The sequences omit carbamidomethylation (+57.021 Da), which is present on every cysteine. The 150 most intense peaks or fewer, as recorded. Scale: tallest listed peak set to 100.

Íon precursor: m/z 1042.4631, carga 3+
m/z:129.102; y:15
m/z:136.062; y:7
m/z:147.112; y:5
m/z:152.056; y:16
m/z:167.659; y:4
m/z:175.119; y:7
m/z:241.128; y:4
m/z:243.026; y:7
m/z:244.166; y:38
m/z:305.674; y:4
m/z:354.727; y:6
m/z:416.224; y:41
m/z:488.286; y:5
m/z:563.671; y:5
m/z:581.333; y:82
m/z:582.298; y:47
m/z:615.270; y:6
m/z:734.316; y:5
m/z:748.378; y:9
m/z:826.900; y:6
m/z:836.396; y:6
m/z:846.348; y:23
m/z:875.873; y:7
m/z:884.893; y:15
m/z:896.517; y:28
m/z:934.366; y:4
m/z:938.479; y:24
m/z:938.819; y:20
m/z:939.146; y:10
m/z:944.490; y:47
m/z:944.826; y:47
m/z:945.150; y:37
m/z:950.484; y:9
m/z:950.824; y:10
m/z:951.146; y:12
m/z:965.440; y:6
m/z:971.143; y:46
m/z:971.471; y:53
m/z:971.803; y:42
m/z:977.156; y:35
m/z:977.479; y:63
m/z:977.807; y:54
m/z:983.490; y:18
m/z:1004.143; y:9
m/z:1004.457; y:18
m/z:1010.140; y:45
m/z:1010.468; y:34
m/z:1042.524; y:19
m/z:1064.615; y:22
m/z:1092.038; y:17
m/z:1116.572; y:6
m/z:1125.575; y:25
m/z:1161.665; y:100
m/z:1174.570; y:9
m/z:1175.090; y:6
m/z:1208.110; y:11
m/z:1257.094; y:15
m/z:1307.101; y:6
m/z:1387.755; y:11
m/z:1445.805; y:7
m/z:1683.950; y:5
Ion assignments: 175.12: y1+; 416.22: b4+; 488.29: y4+; 581.33: y11++; 582.30: b6-H3PO4+; 846.35: b8-H3PO4+; 896.52: y8+; 1064.62: y10+; 1161.67: y11+; 1174.57: y22-H3PO4++; 1387.76: y13+
Top hit: SATRPS[Phospho]PS[Phospho]PERSS[Phospho]TGPEPPAPTPLLAER (0.30) / SATRPS[Phospho]PS[Phospho]PERS[Phospho]STGPEPPAPTPLLAER (0.30) / SATRPS[Phospho]PS[Phospho]PERSST[Phospho]GPEPPAPTPLLAER (0.20)
The fragments leave the site open.
Protein: Serine/arginine repetitive matrix protein 2 (SRRM2, Q9UQ35)
Location: 346-373
Organism: Homo sapiens

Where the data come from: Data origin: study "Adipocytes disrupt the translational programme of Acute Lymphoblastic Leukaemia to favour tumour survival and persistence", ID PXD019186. The biological material was derived from Homo sapiens. The sample: strain: Nalm-6; material: leukaemia cells isolated from co-culture; health: acute lymphoblastic leukaemia; medium: RPMI 1640 with 10% FBS; extract: phosphopeptides (TiO2 enrichment). Enzymatic digestion was performed using trypsin. Instrument of acquisition: Q Exactive.